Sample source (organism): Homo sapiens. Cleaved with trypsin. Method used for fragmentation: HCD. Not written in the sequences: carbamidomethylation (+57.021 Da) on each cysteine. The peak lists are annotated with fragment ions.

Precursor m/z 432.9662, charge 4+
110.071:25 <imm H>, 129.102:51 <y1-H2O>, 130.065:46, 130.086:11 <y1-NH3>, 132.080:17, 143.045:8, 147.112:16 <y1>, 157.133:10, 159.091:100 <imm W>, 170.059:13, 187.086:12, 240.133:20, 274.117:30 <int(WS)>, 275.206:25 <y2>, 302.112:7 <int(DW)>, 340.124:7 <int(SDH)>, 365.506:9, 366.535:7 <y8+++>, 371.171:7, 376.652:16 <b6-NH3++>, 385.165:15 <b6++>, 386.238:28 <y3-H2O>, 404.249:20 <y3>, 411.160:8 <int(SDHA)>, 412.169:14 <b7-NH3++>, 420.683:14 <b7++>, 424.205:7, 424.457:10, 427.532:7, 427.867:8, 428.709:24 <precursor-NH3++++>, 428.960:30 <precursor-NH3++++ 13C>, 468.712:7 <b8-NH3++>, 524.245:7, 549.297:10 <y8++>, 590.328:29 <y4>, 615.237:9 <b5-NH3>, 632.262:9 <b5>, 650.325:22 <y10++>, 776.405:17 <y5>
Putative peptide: KDWSDHALWWEKK, confident, 99%
Mods: none
Share of listed intensity explained: 75%
Protein match: Fermitin family homolog 2 (FERMT2, Q96AC1)